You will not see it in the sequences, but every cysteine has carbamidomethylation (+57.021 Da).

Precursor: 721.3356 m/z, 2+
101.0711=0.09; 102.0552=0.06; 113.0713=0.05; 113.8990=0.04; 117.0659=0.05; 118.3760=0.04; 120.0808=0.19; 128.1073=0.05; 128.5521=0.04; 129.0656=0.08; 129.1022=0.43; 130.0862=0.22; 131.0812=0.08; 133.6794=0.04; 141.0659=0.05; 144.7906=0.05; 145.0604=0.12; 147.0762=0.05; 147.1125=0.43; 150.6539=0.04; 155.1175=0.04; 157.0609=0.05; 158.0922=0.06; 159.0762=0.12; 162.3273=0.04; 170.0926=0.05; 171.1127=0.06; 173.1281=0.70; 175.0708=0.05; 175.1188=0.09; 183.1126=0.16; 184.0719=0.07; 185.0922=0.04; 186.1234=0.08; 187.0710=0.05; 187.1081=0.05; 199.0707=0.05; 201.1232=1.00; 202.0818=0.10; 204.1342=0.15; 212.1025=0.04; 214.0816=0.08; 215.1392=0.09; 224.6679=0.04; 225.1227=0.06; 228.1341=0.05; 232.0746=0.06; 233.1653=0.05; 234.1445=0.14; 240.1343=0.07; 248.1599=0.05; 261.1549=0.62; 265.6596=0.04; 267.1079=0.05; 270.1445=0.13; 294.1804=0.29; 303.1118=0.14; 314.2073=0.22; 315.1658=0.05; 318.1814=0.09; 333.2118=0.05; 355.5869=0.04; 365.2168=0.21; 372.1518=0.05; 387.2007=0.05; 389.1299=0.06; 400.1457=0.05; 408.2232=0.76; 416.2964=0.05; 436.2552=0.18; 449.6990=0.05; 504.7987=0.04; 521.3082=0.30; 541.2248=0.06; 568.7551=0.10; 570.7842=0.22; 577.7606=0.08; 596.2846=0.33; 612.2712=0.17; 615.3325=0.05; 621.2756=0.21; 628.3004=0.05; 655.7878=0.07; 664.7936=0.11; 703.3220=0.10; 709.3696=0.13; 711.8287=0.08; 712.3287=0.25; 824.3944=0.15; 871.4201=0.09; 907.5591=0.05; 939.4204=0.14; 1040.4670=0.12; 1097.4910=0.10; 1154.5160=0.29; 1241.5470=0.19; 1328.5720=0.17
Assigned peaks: SG-CO internal (117.0659), immonium F (120.0808), y1-H2O (129.1022), y1-NH3 (130.0862), GT-CO internal (131.0812), GT-H2O internal (141.0659), SG internal (145.0604), SS-CO internal (147.0762), y1 (147.1125), SS-H2O internal (157.0609), GT internal (159.0762), a2 (173.1281), SS internal (175.0708), b2-H2O (183.1126), SGG-H2O internal (184.0719), b2 (201.1232), SGG internal (202.0818), CA internal (232.0746), b3-H2O (270.1445), y2 (294.1804), CAA internal (303.1118), y3 (365.2168), GTDD internal (389.1299), y4 (436.2552), y11-H2O(2+) (568.7551), y11(2+) (577.7606), y5 (596.2846), y12-H2O(2+) (612.2712), y12(2+) (621.2756), y13-H2O(2+) (655.7878), y13(2+) (664.7936), y6 (709.3696), prec-H2O(2+) (712.3287), y7 (824.3944), y8 (939.4204), y9 (1040.4670), y10 (1097.4910), y11 (1154.5160), y12 (1241.5470), y13 (1328.5720)
Match: LSSGGTDDICAAFK (confidence 0.99)
Modifications: only the fixed ones | Formula: C60H96N16O23S | Bonds covered: 13 of 13 | Protein match: Bm8873, isoform c (Bm8873, A0A4E9FG11) | Taxon: Brugia malayi | Measured neutral mass: 1440.657 Da

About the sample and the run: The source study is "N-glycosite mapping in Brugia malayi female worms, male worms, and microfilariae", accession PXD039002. The sample was obtained from Brugia malayi. Conditions of this sample: material: whole worms; time: adult male; treatment: PNGase F deglycosylation in 18O water; extract: total tryptic peptides (no enrichment). Proteolytic enzyme: trypsin. Data were collected on Q Exactive.